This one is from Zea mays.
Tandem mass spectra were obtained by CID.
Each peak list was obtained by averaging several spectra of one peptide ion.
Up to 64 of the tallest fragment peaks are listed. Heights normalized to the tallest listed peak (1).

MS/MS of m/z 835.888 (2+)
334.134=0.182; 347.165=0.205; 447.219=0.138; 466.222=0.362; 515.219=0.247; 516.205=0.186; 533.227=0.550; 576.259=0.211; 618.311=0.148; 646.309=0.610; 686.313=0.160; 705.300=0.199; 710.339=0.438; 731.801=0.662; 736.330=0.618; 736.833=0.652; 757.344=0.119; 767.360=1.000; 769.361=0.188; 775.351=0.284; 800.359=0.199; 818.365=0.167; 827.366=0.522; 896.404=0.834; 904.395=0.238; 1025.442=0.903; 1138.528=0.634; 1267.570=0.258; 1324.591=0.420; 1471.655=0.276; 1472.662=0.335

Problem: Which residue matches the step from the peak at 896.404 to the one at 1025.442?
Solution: It works out to 129.038, which fits glutamate (E) (residue mass 129.043).

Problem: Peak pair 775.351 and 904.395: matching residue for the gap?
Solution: Peak-to-peak difference 129.044; matches glutamate (E), residue mass 129.043.

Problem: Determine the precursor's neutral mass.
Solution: 1669.761 Da. Working: subtract the proton mass 1.00728 from the m/z, then multiply by 2.

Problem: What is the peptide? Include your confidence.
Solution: AQFGEIEEGPFGFDK, 99%

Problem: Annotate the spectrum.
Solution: 334.134 int FGE, 347.165 b3, 447.219 int FGEI, 466.222 y4, 515.219 b5-H2O, 516.205 b5-NH3, 533.227 b5, 618.311 a6, 646.309 b6, 710.339 y6, 736.330 y13^2, 736.833 y13^2 13C, 757.344 b7-H2O, 767.360 y7, 775.351 b7, 800.359 y14^2, 827.366 precursor-NH3^2, 896.404 y8, 904.395 b8, 1025.442 y9, 1138.528 y10, 1267.570 y11, 1324.591 y12, 1471.655 y13, 1472.662 y13 13C

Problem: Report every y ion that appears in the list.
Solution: y4, y6, y7, y8, y9, y10, y11, y12, y13 and y14.